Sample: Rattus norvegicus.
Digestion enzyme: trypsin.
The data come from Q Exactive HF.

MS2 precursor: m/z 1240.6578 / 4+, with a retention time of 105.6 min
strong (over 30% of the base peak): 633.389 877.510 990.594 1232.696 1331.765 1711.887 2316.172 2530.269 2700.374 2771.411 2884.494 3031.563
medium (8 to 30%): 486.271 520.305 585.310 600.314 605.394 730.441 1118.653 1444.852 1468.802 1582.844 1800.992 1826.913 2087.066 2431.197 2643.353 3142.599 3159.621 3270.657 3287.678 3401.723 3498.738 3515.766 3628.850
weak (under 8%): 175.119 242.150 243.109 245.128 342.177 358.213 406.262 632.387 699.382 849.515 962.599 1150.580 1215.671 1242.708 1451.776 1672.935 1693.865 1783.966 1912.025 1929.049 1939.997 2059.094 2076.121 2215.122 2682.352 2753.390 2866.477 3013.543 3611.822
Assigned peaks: y1 = 175.12, y5 = 585.31, y10 = 1242.71, y12 = 1468.80, y13 = 1582.84, y14 = 1711.89, y15 = 1826.91, y16 = 1940.00, y17 = 2087.07, y18 = 2215.12, y19 = 2316.17, y20 = 2431.20, y21 = 2530.27, y22 = 2643.35, y23 = 2700.37, y24 = 2771.41, y25 = 2884.49, y26 = 3031.56, y27 = 3159.62, y28 = 3287.68, y29 = 3401.72, y30 = 3515.77, y31 = 3628.85, b1 = 406.26, b2 = 520.31, b3 = 633.39, b4 = 730.44, b5 = 877.51, b6 = 990.59, b7 = 1118.65, b8 = 1232.70, b9 = 1331.77, b10 = 1444.85, b12 = 1672.94, b13 = 1800.99, b14 = 1929.05, b15 = 2076.12, y12-NH3 = 1451.78, y14-H2O = 1693.87, y23-H2O = 2682.35, y24-H2O = 2753.39, y25-H2O = 2866.48, y26-H2O = 3013.54, y27-NH3 = 3142.60, y28-NH3 = 3270.66, y30-NH3 = 3498.74, y31-NH3 = 3611.82, b8-NH3 = 1215.67, b13-NH3 = 1783.97, b14-NH3 = 1912.03, b15-NH3 = 2059.09, a3 = 605.39, a5 = 849.52, a6 = 962.60, int. LQ = 242.15, int. QN = 243.11, int. PF = 245.13, int. QNV = 342.18, int. IPF = 358.21, int. PFLQ = 486.27, int. PFLQN = 600.31, int. PFLQNV = 699.38
Match: (+304.21)-TNIPFLQNVLNNQQFLAGIVDTQFIDENPELFQLRPAQNR, probability 99%
Modified residues: a TMTpro tag on the N-terminus | Formula: C217[13C]7H349N59[15N]2O66 | Precursor error: +0.3 ppm | Share of listed intensity explained: 99% | Bonds covered: 31 of 39 | Protein match: Pyruvate carboxylase, mitochondrial (Pc, P52873) | Protein's organism: Rattus norvegicus | Stretches of unproven order: P29-E30, L31-R35, P36-N39